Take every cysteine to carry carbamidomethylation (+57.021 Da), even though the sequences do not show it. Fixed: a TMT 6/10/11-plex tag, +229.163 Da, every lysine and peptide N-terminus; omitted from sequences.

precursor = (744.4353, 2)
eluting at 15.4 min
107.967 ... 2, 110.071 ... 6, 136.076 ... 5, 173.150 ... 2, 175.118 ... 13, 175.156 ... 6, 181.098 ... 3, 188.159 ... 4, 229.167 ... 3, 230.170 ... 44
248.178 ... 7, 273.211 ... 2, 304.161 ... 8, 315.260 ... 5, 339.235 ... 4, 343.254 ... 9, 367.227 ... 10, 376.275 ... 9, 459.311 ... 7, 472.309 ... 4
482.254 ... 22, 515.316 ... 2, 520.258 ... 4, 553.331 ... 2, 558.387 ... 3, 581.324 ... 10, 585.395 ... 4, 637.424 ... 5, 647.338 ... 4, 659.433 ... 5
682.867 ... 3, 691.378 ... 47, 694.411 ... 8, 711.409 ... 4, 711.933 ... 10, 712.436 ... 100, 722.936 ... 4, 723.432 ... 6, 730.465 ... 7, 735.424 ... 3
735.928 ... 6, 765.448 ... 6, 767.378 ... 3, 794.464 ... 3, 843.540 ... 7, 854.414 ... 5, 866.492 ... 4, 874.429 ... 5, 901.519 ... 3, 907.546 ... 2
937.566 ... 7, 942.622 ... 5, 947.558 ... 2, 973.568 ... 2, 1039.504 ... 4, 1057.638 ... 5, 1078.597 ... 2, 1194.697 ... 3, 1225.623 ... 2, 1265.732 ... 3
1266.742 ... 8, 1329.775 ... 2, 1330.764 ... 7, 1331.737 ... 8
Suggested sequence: HDVLATVM[Oxidation]K (prob. 99%)
Monoisotopic mass: 1486.8583 Da
Matched intensity: 54%
Cleavages seen: 7 of 8
Stretches of unproven order: V7-M8
Ions assigned:
107.967 ... 2 <unknown>, 110.071 ... 6 <H immonium>, 136.076 ... 5 <unknown>, 173.150 ... 2 <unknown>, 175.118 ... 13 <unknown>, 175.156 ... 6 <unknown>, 181.098 ... 3 <unknown>, 188.159 ... 4 <unknown>, 229.167 ... 3 <unknown>, 230.170 ... 44 <cleaved tag>
248.178 ... 7 <unknown>, 273.211 ... 2 <unknown>, 304.161 ... 8 <unknown>, 315.260 ... 5 <unknown>, 339.235 ... 4 <a1>, 343.254 ... 9 <unknown>, 367.227 ... 10 <b1>, 376.275 ... 9 <y1>, 459.311 ... 7 <y2-CH4SO>, 472.309 ... 4 <unknown>
482.254 ... 22 <b2>, 515.316 ... 2 <unknown>, 520.258 ... 4 <unknown>, 553.331 ... 2 <a3>, 558.387 ... 3 <unknown>, 581.324 ... 10 <b3>, 585.395 ... 4 <unknown>, 637.424 ... 5 <unknown>, 647.338 ... 4 <unknown>, 659.433 ... 5 <y4-CH4SO>
682.867 ... 3 <unknown>, 691.378 ... 47 <unknown>, 694.411 ... 8 <b4>, 711.409 ... 4 <unknown>, 711.933 ... 10 <unknown>, 712.436 ... 100 <prec-CH4SO 2+>, 722.936 ... 4 <unknown>, 723.432 ... 6 <y4>, 730.465 ... 7 <y5-CH4SO>, 735.424 ... 3 <prec-H2O 2+>
735.928 ... 6 <prec-NH3 2+>, 765.448 ... 6 <b5>, 767.378 ... 3 <unknown>, 794.464 ... 3 <y5>, 843.540 ... 7 <unknown>, 854.414 ... 5 <unknown>, 866.492 ... 4 <b6>, 874.429 ... 5 <unknown>, 901.519 ... 3 <unknown>, 907.546 ... 2 <y6>
937.566 ... 7 <unknown>, 942.622 ... 5 <y7-CH4SO>, 947.558 ... 2 <b7-H2O>, 973.568 ... 2 <unknown>, 1039.504 ... 4 <unknown>, 1057.638 ... 5 <y8-CH4SO>, 1078.597 ... 2 <unknown>, 1194.697 ... 3 <unknown>, 1225.623 ... 2 <unknown>, 1265.732 ... 3 <unknown>
1266.742 ... 8 <unknown>, 1329.775 ... 2 <unknown>, 1330.764 ... 7 <unknown>, 1331.737 ... 8 <unknown>

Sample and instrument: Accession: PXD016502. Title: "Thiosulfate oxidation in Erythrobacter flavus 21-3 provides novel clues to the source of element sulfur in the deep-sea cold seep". The sample derives from Qipengyuania flava. The study asks how the cold-seep bacterium Erythrobacter flavus 21-3, which lacks the Sox complex, oxidises thiosulfate and makes zero-valent sulfur. TMT proteomics compared cells grown in 2216E medium with or without 40 mM thiosulfate, harvested at 18 h and 36 h, in three biological replicates. Candidate genes were then tested with knockout mutants. Sample details: strain: 21-3; genome: CP032228; material: cells; genotype: wild type; medium: 2216E marine broth in artificial seawater. enzyme=trypsin. Run on Q Exactive Plus, fragmented with HCD.